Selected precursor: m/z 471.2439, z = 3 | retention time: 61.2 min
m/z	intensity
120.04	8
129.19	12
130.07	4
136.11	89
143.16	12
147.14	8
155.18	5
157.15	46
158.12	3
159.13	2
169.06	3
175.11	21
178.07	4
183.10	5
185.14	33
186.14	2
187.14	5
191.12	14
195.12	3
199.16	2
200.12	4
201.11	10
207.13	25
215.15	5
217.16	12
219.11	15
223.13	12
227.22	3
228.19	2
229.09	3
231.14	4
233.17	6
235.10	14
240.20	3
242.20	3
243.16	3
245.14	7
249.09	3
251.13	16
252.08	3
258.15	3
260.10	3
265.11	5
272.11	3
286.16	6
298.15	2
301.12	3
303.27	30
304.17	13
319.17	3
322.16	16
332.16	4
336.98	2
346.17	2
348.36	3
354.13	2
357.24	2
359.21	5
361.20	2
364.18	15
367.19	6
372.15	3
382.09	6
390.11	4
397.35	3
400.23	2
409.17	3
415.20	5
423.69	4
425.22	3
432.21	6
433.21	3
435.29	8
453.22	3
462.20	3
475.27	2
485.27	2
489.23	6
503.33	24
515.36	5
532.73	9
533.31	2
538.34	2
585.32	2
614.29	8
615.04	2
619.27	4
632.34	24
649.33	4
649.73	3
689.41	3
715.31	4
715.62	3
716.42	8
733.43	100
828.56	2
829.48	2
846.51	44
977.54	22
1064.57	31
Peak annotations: 136.11 [immonium Y]; 157.15 [a2 or y1-18]; 175.11 [y1]; 185.14 [b2]; 303.27 [y2]; 367.19 [y6^2]; 432.21 [y3]; 435.29 [b4]; 485.27 [y4-18]; 503.33 [y4]; 532.73 [y9^2]; 632.34 [y5]; 733.43 [y6]; 846.51 [y7]; 977.54 [y8]; 1064.57 [y9]
Sequence: IAYSMITEAEKR 99%
Mods: none
Calculated monoisotopic mass: 1410.7177 Da
Error: -5.5 ppm
Bond coverage: 10 of 11
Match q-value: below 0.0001
Precursor neutral mass: 1410.710 Da
Order taken from the database: I1-A2

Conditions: The analysed material came from Prymnesium parvum. Sample details: strain: 12B1; material: lyophilized cell pellet; extract: tryptic peptides (urea/SDS lysate). Protein cleavage by trypsin. For these measurements the instrument was Orbitrap Fusion and fragmentation was done by HCD. Fragment masses are of low resolution, good to about 0.5 m/z.